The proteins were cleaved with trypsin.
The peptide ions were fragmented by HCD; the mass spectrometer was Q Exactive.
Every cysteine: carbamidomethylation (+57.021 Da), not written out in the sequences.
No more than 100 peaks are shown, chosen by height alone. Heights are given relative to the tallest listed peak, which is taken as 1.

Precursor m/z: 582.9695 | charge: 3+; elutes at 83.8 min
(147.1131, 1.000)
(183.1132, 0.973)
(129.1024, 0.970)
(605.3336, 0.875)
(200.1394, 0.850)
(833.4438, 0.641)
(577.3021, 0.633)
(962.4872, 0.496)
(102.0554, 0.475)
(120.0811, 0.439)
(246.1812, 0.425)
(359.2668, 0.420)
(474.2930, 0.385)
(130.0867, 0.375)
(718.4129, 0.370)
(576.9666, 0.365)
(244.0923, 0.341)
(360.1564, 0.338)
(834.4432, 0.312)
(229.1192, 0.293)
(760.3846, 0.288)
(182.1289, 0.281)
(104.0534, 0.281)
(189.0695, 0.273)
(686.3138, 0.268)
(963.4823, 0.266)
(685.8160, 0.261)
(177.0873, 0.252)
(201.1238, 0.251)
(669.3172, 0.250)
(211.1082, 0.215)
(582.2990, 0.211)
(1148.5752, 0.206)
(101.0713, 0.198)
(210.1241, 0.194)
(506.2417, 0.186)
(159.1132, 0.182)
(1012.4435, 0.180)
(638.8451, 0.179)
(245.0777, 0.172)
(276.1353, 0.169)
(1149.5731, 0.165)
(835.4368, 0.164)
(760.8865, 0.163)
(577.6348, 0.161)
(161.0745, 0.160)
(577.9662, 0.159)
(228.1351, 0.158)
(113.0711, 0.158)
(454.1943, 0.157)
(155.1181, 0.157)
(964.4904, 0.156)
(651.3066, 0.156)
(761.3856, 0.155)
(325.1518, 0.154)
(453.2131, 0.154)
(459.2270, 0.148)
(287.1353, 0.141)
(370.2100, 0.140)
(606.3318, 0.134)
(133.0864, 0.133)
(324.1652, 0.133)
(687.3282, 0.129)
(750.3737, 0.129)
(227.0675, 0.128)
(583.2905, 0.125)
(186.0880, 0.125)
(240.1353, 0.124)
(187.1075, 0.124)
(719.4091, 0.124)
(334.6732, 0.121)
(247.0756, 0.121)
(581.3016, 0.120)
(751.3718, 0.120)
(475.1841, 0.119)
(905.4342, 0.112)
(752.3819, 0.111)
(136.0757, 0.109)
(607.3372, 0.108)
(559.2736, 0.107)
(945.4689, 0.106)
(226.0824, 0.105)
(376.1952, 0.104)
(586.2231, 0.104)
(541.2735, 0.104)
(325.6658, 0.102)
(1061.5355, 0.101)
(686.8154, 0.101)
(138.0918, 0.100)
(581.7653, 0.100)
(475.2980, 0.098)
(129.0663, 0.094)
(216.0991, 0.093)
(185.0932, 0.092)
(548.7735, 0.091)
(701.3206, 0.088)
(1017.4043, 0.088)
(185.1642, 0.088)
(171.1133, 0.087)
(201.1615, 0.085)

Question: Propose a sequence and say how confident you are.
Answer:
1. QVNEKSVEDLMDLVK	0.99

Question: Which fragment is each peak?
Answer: 101.0713 = a1, 102.0554 = imm(E), 104.0534 = imm(M), 129.1024 = y1-H2O, 130.0867 = y1-NH3, 147.1131 = y1, 159.1132 = internal SV-CO, 187.1075 = internal SV, 200.1394 = a2, 201.1238 = internal VE-CO, 210.1241 = b2-H2O, 211.1082 = b2-NH3, 216.0991 = internal NE-CO, 226.0824 = internal NE-H2O, 227.0675 = internal ED-H2O, 228.1351 = b2, 229.1192 = internal VE, 244.0923 = internal NE, 245.0777 = internal ED, 246.1812 = y2, 247.0756 = internal MD, 324.1652 = b3-H2O, 325.1518 = b3-NH3, 334.6732 = b6-H2O^2, 359.2668 = y3, 360.1564 = internal DLM, 453.2131 = b4-H2O, 454.1943 = b4-NH3, 459.2270 = internal MDLV, 474.2930 = y4, 475.1841 = internal DLMD, 475.2980 = y4 M+1, 506.2417 = b9-H2O^2, 576.9666 = p-H2O^3, 577.3021 = p-H2O^3 M+1, 577.6348 = p-H2O^3 M+2, 577.9662 = p-H2O^3 M+3, 581.3016 = b5-H2O, 605.3336 = y5, 606.3318 = y5 M+1, 607.3372 = y5 M+2, 638.8451 = y11^2, 669.3172 = b6-NH3, 685.8160 = b12-H2O^2, 686.3138 = b12-NH3^2, 686.8154 = b12-NH3^2 M+1, 718.4129 = y6, 760.3846 = y13^2, 760.8865 = y13^2 M+1, 761.3856 = y13^2 M+2, 833.4438 = y7, 834.4432 = y7 M+1, 945.4689 = y8-NH3, 962.4872 = y8, 963.4823 = y8 M+1, 964.4904 = y8 M+2

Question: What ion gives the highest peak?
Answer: m/z 147.1131 is labelled y1, which refers to the last residue (K), charge 1+.

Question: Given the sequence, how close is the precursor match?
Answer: The deviation from the calculated m/z of 582.9696 is -0.2 ppm.

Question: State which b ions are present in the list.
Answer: b2.